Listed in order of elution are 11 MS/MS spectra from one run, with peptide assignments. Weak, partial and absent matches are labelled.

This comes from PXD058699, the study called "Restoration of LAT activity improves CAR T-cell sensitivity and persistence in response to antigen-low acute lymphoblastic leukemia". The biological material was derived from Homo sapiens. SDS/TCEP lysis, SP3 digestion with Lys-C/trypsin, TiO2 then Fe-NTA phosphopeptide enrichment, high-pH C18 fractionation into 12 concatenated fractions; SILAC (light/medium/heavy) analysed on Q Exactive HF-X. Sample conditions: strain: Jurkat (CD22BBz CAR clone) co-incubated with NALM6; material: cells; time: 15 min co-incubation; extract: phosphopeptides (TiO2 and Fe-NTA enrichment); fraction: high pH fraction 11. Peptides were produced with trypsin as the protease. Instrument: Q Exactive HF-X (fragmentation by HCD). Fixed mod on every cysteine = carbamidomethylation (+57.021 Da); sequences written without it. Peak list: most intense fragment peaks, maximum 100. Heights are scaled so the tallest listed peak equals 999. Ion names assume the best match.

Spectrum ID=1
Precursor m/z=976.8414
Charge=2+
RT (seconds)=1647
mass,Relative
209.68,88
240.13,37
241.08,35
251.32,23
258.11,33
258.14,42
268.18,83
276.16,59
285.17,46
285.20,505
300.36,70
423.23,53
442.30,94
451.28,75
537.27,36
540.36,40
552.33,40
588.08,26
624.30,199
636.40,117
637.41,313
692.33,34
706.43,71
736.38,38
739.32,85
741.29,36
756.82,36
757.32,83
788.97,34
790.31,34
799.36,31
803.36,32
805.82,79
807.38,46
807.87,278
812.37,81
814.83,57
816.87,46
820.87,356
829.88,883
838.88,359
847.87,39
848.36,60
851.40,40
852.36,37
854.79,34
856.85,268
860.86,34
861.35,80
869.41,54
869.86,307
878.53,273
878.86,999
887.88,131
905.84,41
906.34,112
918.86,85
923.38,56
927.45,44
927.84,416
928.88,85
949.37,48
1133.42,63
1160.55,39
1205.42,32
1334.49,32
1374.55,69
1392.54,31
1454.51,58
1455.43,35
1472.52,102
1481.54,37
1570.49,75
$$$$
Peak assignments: 258.14 y(2)-18 | 268.18 b(2)-17 | 276.16 y(2) | 285.20 b(2) | 423.23 y(3) | 451.28 b(4)-98 | 537.27 y(4) | 552.33 b(5)-98 | 624.30 y(5) | 739.32 y(6) | 854.79 b(14)-98^2 | 923.38 y(8)-98 | 927.84 precursor-98^2 | 1570.49 y(13)-98
What it could be:
* RKPS(ph)TS(ph)DDS(ph)DSNFEK: fair, 65%
* RKPST(ph)S(ph)DDS(ph)DSNFEK: speculative, 25%
Observed mass: 1951.668 Da

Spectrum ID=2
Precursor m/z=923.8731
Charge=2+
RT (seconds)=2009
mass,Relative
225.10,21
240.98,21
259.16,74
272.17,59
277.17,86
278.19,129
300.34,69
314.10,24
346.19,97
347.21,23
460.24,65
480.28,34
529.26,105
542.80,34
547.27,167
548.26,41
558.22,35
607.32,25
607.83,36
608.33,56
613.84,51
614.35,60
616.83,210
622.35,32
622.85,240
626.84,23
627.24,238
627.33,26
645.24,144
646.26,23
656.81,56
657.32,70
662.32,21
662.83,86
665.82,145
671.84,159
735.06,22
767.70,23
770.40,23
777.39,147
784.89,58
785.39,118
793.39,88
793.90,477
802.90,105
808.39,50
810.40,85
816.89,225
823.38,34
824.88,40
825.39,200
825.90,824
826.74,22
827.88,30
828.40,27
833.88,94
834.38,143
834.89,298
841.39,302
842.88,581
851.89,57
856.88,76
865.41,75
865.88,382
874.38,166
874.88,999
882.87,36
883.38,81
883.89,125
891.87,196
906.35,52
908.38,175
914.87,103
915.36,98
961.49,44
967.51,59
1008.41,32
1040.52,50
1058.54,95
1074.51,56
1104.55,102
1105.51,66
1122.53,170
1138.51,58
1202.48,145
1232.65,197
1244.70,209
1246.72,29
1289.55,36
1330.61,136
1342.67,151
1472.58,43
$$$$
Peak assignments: 259.16 b(2)-18 | 277.17 b(2) | 346.19 b(3)-98 | 460.24 b(4)-98 | 547.27 b(5)-98 | 558.22 b(4) | 627.24 b(5)-18 | 645.24 b(5) | 657.32 y(5) | 823.38 y(7)-18 | 841.39 y(7) | 874.88 precursor-98^2 | 891.87 precursor-64^2 | 908.38 b(8)-98 | 914.87 precursor-18^2 | 915.36 precursor-17^2 | 1008.41 y(8) | 1104.55 y(10)-98 | 1138.51 y(10)-64 | 1202.48 y(10) | 1289.55 y(11) | 1472.58 y(13)-98
What it could be:
* R(+6)NS(ph)NSPPS(ph)PSSM(ox)NQR(+6): fair, 75%
* R(+6)NS(ph)NS(ph)PPSPSSM(ox)NQR(+6): speculative, 20%
Observed mass: 1845.732 Da

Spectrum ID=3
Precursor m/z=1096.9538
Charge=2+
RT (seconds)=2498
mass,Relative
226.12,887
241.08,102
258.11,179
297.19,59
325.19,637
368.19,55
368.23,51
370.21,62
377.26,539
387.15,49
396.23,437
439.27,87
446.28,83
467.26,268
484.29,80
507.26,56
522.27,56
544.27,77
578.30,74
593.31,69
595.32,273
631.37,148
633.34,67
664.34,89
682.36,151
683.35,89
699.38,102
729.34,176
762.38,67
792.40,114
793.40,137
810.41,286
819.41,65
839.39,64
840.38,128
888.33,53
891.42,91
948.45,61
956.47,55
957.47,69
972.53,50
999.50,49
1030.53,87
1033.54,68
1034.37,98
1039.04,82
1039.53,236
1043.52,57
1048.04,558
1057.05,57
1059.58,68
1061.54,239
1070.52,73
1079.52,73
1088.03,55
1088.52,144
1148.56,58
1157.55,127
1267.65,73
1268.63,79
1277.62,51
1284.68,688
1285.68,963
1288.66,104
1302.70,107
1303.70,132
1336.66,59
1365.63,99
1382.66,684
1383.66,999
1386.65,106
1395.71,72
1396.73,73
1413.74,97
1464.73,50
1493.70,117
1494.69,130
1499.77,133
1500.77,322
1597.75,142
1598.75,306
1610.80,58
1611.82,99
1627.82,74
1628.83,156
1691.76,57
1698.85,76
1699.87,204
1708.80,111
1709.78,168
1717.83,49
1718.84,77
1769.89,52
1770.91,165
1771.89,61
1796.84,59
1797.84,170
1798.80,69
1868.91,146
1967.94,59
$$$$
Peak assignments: 258.11 y(2)-18 | 387.15 y(3)-18 | 522.27 b(9)-18^2 | 633.34 b(5) | 762.38 b(6) | 891.42 b(7) | 948.45 b(8) | 1033.54 a(9) | 1043.52 b(9)-18 | 1061.54 b(9) | 1148.56 b(10)
What it could be:
* LEK(+4)EEEEGISQES(ph)SEEEQ: tentative, 45%
* LEK(+4)EEEEGISQESS(ph)EEEQ: speculative, 20%
* LEK(+4)EEEEGIS(ph)QESSEEEQ: speculative, 5%
Observed mass: 2191.893 Da

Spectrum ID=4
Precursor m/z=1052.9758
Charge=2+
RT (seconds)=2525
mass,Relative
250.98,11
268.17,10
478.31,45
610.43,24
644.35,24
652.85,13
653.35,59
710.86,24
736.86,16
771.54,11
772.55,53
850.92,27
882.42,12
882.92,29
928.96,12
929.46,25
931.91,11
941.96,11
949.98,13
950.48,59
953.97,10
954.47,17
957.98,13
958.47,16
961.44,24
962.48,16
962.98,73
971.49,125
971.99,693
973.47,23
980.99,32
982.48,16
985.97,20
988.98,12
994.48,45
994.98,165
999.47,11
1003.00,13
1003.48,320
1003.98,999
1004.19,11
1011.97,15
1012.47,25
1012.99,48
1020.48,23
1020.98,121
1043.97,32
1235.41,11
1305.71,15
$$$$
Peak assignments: 268.17 y(2) | 478.31 y(4) | 610.43 y(5) | 644.35 y(10)-18^2 | 653.35 y(10)^2 | 710.86 y(11)^2 | 772.55 y(6) | 882.92 y(14)-98^2 | 931.91 y(14)^2 | 1003.98 precursor-98^2 | 1020.98 precursor-64^2 | 1043.97 precursor-18^2 | 1305.71 y(10)
What it could be:
* LEM(ox)QS(ph)DEECDR(+6)K(+4)PLSR(+6): good, 90%
Elemental formula: C67[13C]12H130[2H]4N25O35PS2
Theoretical neutral mass: 2103.9307 Da
Matched intensity: 42%
Observed mass: 2103.937 Da

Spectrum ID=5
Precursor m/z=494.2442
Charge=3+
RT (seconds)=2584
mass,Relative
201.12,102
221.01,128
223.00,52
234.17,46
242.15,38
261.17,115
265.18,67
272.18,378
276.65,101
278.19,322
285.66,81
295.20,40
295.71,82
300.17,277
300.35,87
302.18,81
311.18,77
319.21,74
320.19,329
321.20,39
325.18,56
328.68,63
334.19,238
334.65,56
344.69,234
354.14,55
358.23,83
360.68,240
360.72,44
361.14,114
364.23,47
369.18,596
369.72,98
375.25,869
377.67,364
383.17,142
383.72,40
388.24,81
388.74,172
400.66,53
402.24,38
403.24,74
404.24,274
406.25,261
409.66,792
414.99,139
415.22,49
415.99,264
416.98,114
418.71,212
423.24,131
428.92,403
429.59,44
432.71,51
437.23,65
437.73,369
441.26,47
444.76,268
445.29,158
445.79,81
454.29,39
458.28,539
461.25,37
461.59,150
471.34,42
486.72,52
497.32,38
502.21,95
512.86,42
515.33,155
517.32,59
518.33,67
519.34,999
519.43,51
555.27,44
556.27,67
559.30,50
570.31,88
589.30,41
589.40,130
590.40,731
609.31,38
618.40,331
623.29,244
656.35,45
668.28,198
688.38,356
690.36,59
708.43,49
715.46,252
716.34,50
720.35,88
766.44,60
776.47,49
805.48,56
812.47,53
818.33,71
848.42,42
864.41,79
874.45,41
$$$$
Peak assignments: 234.17 b(2) | 261.17 y(2)-17 | 278.19 y(2) | 321.20 b(3) | 334.65 b(6)-98^2 | 358.23 y(6)^2 | 383.17 b(7)-98^2 | 388.24 y(3)-18 | 404.24 b(4)-98 | 406.25 y(3) | 432.71 b(8)-98^2 | 461.59 precursor-98^3 | 502.21 b(4) | 519.34 y(4) | 618.40 y(5) | 656.35 y(11)-98^2 | 668.28 b(6)-98 | 715.46 y(6) | 864.41 b(8)-98
What it could be:
* AR(+6)ST(ph)PS(ph)PVLQPR(+6): good, 90%
* AR(+6)S(ph)TPS(ph)PVLQPR(+6): speculative, 10%
Elemental formula: C44[13C]12H99N19O23P2
Theoretical neutral mass: 1479.7039 Da
Matched intensity: 23%
Observed mass: 1479.711 Da

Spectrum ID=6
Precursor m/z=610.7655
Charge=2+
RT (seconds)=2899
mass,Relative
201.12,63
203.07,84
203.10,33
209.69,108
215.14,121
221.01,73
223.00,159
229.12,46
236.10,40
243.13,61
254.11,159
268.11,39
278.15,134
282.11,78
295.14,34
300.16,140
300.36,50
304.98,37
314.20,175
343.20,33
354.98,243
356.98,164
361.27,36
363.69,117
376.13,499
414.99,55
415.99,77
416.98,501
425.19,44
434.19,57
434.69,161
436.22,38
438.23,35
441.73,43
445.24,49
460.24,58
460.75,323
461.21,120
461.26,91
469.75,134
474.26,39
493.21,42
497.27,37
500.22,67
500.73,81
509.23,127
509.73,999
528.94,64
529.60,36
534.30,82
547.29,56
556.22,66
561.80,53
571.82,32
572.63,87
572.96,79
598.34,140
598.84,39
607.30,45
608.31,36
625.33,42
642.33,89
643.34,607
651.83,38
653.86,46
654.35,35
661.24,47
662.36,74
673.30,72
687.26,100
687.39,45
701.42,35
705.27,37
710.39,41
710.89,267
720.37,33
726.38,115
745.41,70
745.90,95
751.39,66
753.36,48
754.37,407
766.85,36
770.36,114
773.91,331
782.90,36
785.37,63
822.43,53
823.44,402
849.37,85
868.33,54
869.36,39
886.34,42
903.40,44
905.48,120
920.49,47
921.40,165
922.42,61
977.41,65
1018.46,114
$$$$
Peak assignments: 203.07 b(2) | 282.11 b(3)-18 | 314.20 y(2) | 363.69 y(6)-98^2 | 376.13 internal-PPT(ph) | 445.24 y(3) | 460.75 y(8)-98^2 | 461.21 y(7)^2 | 493.21 internal-PTMY | 500.73 y(8)-18^2 | 509.73 y(8)^2 | 625.33 y(5)-18 | 643.34 y(5) | 705.27 internal-PPT(ph)PTM | 726.38 y(6)-98 | 823.44 y(7)-98 | 903.40 y(7)-18 | 920.49 y(8)-98 | 921.40 y(7) | 1018.46 y(8)
What it could be:
* DSPPT(ph)PTMYK(+4): firm, 99%
Elemental formula: C50H74[2H]4N11O20PS
Theoretical neutral mass: 1219.5134 Da
Matched intensity: 38%
Observed mass: 1219.516 Da

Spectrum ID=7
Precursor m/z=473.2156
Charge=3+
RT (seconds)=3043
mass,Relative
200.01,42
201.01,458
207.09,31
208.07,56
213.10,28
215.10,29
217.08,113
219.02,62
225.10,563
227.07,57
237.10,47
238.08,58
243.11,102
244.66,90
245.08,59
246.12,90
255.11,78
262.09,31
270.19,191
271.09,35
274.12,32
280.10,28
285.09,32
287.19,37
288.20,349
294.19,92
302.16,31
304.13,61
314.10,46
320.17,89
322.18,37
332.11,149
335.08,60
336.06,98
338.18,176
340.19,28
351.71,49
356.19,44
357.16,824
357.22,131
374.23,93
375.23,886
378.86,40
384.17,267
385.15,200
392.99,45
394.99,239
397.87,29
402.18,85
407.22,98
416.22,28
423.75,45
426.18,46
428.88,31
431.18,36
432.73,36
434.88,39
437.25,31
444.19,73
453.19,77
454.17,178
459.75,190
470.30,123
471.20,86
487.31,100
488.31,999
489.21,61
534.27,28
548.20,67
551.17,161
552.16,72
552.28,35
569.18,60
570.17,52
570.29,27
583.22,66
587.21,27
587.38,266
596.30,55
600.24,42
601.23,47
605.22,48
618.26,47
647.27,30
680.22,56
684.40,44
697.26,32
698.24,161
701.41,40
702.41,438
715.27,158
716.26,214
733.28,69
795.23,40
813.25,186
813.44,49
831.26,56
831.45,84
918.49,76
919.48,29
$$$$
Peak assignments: 207.09 internal-SH-18 | 215.10 internal-DV | 217.08 internal-SE | 225.10 internal-SH | 227.07 internal-ED-18 | 244.66 y(4)^2 | 245.08 internal-ED | 255.11 b(3)-98 | 270.19 y(2)-18 | 288.20 y(2) | 294.19 y(5)^2 | 314.10 internal-SED-18 | 320.17 internal-ISH-18 | 332.11 internal-SED | 335.08 b(3)-18 | 336.06 b(3)-17 | 338.18 internal-ISH | 351.71 y(6)^2 | 357.22 y(3)-18 | 375.23 y(3) | 402.18 b(4)-98 | 407.22 y(7)-18^2 | 431.18 internal-SEDV | 437.25 internal-VISH | 459.75 y(8)^2 | 470.30 y(4)-18 | 488.31 y(4) | 489.21 b(5)-98 | 569.18 b(5)-18 | 587.38 y(5) | 596.30 y(11)-98^2 | 618.26 b(6)-98 | 684.40 y(6)-18 | 702.41 y(6) | 733.28 b(7)-98 | 813.25 b(7)-18 | 813.44 y(7)-18 | 831.26 b(7) | 831.45 y(7) | 918.49 y(8)
What it could be:
* QGS(ph)FSEDVISHK(+4): firm, 99%
Elemental formula: C57H85[2H]4N16O24P
Theoretical neutral mass: 1416.6224 Da
Matched intensity: 55%
Observed mass: 1416.625 Da

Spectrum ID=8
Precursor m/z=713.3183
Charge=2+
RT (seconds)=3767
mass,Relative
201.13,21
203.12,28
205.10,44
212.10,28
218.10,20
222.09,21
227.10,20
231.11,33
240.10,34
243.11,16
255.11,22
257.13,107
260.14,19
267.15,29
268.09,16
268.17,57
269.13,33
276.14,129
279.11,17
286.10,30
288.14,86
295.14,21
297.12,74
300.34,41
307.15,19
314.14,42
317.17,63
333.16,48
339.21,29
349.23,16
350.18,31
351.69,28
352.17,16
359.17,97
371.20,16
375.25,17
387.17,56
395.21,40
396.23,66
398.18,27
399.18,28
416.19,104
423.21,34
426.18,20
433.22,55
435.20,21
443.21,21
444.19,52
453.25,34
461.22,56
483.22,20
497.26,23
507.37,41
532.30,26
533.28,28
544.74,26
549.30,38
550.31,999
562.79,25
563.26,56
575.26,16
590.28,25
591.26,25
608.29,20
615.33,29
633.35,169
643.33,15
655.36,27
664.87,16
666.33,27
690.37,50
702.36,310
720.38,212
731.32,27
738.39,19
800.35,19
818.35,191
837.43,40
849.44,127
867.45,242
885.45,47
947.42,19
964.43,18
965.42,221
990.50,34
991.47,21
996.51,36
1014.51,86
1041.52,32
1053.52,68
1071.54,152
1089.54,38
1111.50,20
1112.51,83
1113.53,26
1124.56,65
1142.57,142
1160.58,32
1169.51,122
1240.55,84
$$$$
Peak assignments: 205.10 internal-GF | 212.10 internal-PGG | 240.10 b(3)-17 | 257.13 b(3) | 267.15 internal-FF-28 | 268.17 y(2) | 276.14 internal-AGF | 295.14 internal-FF | 297.12 b(4)-17 | 314.14 b(4) | 317.17 y(7)-98^2 | 339.21 y(3) | 352.17 internal-GFF | 396.23 y(4) | 423.21 internal-AGFF | 433.22 a(5) | 443.21 b(5)-18 | 444.19 b(5)-17 | 453.25 y(5) | 461.22 b(5) | 483.22 y(9)^2 | 532.30 y(6)-18 | 533.28 y(6)-17 | 550.31 y(6) | 590.28 b(6)-18 | 591.26 b(6)-17 | 608.29 b(6) | 633.35 y(7)-98 | 720.38 y(8)-98 | 731.32 y(7) | 800.35 y(8)-18 | 818.35 y(8) | 867.45 y(9)-98 | 947.42 y(9)-18 | 965.42 y(9) | 1014.51 y(10)-98 | 1071.54 y(11)-98 | 1142.57 y(12)-98 | 1169.51 y(11) | 1240.55 y(12)
What it could be:
* GQAGFFST(ph)PGGASR(+6): firm, 99%
Elemental formula: C52[13C]6H87N18O22P
Theoretical neutral mass: 1424.6181 Da
Matched intensity: 61%
Observed mass: 1424.622 Da

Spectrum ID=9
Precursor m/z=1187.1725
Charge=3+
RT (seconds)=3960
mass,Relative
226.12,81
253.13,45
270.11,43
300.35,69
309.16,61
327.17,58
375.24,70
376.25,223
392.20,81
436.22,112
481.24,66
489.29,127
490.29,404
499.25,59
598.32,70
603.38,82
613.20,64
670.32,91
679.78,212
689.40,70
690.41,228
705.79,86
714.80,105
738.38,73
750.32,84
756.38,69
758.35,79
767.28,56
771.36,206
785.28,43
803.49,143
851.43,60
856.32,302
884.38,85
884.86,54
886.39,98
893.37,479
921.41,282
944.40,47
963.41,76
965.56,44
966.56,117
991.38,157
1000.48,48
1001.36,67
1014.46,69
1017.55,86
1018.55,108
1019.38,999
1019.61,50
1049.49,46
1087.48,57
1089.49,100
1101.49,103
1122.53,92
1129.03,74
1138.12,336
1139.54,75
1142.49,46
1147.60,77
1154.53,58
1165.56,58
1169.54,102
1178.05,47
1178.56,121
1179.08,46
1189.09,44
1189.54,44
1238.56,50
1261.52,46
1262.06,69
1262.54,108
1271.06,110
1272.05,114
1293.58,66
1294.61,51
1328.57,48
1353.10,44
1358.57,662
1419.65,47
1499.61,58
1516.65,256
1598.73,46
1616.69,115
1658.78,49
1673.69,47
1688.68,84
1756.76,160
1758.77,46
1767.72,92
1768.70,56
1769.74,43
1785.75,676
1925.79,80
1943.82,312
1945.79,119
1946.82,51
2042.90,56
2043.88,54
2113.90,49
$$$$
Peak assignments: 226.12 internal-PAG | 270.11 internal-PGN(deam) | 327.17 internal-PAGT | 436.22 y(4) | 499.25 internal-PAGTTA | 613.20 b(5) | 670.32 y(6) | 679.78 y(12)^2 | 714.80 b(14)-18^2 | 750.32 b(15)-18^2 | 758.35 b(8)-98 | 767.28 b(7)-18 | 771.36 y(7) | 785.28 b(7) | 856.32 b(8) | 884.38 y(17)-18^2 | 884.86 y(17)-17^2 | 886.39 y(8) | 893.37 y(17)^2 | 921.41 b(9)-98 | 963.41 y(19)-18^2 | 1001.36 b(9)-18 | 1014.46 y(9) | 1019.38 b(9) | 1089.49 b(11)-98 | 1101.49 y(10) | 1154.53 precursor-98^3 | 1261.52 y(11) | 1262.06 y(26)-18^2 | 1262.54 y(26)-17^2 | 1271.06 y(26)^2 | 1328.57 b(27)-18^2 | 1358.57 y(12) | 1419.65 b(15)-98 | 1499.61 b(15)-18 | 1516.65 y(14) | 1616.69 b(16) | 1688.68 y(16) | 1756.76 b(18)-18 | 1767.72 y(17)-18 | 1768.70 y(17)-17 | 1785.75 y(17) | 1925.79 y(19)-18 | 1943.82 y(19) | 2042.90 y(20) | 2043.88 b(21) | 2113.90 y(21)
What it could be:
* RSS(ph)SDTAAYPAGTTAVGTPGN(deam)GTPCSQDTSFSSSR: good, 90%
Elemental formula: C140H220N43O62PS
Theoretical neutral mass: 3558.4842 Da
Matched intensity: 61%
Observed mass: 3558.496 Da

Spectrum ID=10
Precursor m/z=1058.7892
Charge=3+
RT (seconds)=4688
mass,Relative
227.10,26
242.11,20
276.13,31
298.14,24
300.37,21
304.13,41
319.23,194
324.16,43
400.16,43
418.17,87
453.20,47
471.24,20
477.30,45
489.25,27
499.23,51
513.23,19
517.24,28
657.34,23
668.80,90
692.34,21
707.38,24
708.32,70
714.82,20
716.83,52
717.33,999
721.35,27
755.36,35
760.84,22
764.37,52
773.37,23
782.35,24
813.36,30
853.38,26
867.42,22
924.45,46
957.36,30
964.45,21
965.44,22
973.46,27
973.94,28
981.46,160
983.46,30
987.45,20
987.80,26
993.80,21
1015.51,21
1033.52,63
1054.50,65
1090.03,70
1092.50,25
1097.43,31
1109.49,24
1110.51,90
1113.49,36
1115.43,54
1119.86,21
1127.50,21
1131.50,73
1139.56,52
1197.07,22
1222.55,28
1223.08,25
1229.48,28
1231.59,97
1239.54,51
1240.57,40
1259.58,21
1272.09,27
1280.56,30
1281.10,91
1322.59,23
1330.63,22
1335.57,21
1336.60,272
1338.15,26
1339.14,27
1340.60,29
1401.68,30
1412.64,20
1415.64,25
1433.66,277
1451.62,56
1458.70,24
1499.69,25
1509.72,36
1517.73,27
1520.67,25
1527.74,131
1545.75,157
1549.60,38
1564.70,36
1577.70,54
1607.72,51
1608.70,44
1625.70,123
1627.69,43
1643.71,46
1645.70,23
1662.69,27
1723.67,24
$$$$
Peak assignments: 227.10 internal-PE | 242.11 internal-GSP | 298.14 internal-PEA | 304.13 b(3)-98 | 319.23 y(3) | 324.16 internal-PPE | 418.17 b(4)-98 | 453.20 internal-PPEE | 477.30 y(5) | 513.23 internal-PEAAGS | 517.24 b(5)-98 | 668.80 y(13)^2 | 707.38 y(7) | 708.32 y(14)-18^2 | 714.82 b(13)-98^2 | 717.33 y(14)^2 | 760.84 y(15)^2 | 867.42 y(8) | 924.45 y(9) | 964.45 y(10)-17 | 965.44 y(10)-17 13C | 973.46 y(20)^2 | 981.46 y(10) | 1054.50 y(21)^2 | 1090.03 y(22)^2 | 1092.50 y(11)-18 | 1110.51 y(11) | 1131.50 b(10)-98 | 1139.56 y(23)^2 | 1197.07 y(24)^2 | 1229.48 b(10) | 1231.59 y(25)-98^2 | 1239.54 y(12) | 1280.56 y(25)^2 | 1281.10 y(26)-98^2 | 1336.60 y(13) | 1338.15 y(27)-98^2 | 1415.64 y(14)-18 | 1433.66 y(14) | 1520.67 y(15) | 1577.70 y(16) | 1643.71 b(16)-98 | 1723.67 b(16)-18
What it could be:
* SS(ph)FNVS(ph)DVAR(+6)PEAAGSPPEEGGCTEGTPAK(+4): tentative, 55%
* S(ph)SFNVS(ph)DVAR(+6)PEAAGSPPEEGGCTEGTPAK(+4): tentative, 45%
Observed mass: 3173.346 Da

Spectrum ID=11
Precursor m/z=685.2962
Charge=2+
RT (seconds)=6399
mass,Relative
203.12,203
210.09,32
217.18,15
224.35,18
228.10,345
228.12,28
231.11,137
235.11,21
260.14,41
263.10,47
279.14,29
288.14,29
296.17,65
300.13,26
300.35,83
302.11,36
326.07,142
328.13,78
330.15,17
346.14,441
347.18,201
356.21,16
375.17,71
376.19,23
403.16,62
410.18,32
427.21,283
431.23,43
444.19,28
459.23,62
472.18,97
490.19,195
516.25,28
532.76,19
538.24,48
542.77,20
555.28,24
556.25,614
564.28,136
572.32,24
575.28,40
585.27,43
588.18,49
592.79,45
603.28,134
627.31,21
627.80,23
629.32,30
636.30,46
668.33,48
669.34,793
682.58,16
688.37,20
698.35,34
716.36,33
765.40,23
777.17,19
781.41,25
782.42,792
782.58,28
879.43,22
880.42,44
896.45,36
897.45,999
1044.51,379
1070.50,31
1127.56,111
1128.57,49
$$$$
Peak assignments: 228.10 b(3)-98 | 235.11 internal-FD-28 | 263.10 internal-FD | 279.14 y(2)-17 | 296.17 y(2) | 326.07 b(3) | 375.17 b(4)-98 | 376.19 internal-FDL | 410.18 y(3)-17 | 427.21 y(3) | 490.19 b(5)-98 | 538.24 y(4)-18 | 556.25 y(4) | 564.28 y(9)-98^2 | 588.18 b(5) | 592.79 y(10)-98^2 | 603.28 b(6)-98 | 636.30 precursor-98^2 | 669.34 y(5) | 716.36 b(7)-98 | 782.42 y(6) | 879.43 y(7)-18 | 880.42 y(7)-17 | 897.45 y(7) | 1044.51 y(8) | 1127.56 y(9)-98
What it could be:
* SGT(ph)FDLLEMDR(+6): firm, 98%
Elemental formula: C48[13C]6H87N14O23PS
Theoretical neutral mass: 1368.5728 Da
Matched intensity: 71%
Observed mass: 1368.578 Da